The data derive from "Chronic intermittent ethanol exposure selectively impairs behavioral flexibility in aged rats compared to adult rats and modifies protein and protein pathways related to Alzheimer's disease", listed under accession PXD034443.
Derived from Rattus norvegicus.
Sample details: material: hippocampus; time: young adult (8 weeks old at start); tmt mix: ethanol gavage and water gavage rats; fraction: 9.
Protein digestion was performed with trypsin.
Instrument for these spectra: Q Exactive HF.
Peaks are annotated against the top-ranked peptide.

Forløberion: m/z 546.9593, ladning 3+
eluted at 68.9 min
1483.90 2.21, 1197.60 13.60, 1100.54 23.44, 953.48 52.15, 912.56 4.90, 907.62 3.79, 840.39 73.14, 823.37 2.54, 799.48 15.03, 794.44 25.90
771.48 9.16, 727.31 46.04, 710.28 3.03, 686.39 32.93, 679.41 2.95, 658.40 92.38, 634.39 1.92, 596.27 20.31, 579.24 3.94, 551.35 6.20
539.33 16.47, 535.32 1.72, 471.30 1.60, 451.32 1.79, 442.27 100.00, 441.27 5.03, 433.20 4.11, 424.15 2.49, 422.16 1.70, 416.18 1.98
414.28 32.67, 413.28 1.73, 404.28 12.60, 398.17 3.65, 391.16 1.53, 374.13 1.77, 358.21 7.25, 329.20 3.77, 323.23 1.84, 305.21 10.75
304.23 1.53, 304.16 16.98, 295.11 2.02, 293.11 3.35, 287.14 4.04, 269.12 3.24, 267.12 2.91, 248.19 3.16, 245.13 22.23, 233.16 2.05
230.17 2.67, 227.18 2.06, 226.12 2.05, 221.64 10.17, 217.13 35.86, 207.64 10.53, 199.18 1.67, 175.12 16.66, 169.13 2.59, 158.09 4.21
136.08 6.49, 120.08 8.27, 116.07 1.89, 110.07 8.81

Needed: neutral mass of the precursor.
Subtract 1.00728 from the m/z and multiply the result by 3: 1637.856 Da.

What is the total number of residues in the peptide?
10 amino acid residues.

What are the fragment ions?
442.27 [b_1+], 658.40 [a_3+], 840.39 [y_6+], 953.48 [y_7+], 727.31 [y_5+], 217.13 [int PF-CO], 686.39 [b_3+], 414.28 [a_1+], 1100.54 [y_8+], 245.13 [int PF], 596.27 [y_4+], 304.16 [y_2+], 175.12 [y_1+], 539.33 [b_2+], 799.48 [b_4+], 1197.60 [y_9+], 305.21 [tag ion], 221.64 [b_1++], 771.48 [a_4+], 110.07 [Imm-H], 120.08 [Imm-F], 358.21 [int PFI], 136.08 [Imm-Y], 912.56 [b_5+], 158.09 [y_1-NH3+], 433.20 [y_3+], 287.14 [y_2-NH3+], 579.24 [y_4-NH3+], 293.11 [int YE], 710.28 [y_5-NH3+], 267.12 [int MY-CO], 823.37 [y_6-NH3+], 424.15 [int MYE], 227.18 [int IL], 295.11 [int MY], 416.18 [y_3-NH3+], 422.16 [int YEE], 199.18 [int IL-CO], 471.30 [int PFIL]

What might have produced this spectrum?
(+304.21)-HPFILMYEER
Confidence: 99%

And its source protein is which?
mitogen-activated protein kinase kinase (Map2k4, A0ABK0L269), residues 400 to 409.

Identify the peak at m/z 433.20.
For m/z 433.20, the assignment is y_3+: the last 3 residues (EER), charge 1+.

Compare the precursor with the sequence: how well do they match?
Referenced to the computed m/z of 546.9593, the error is 0.0 ppm.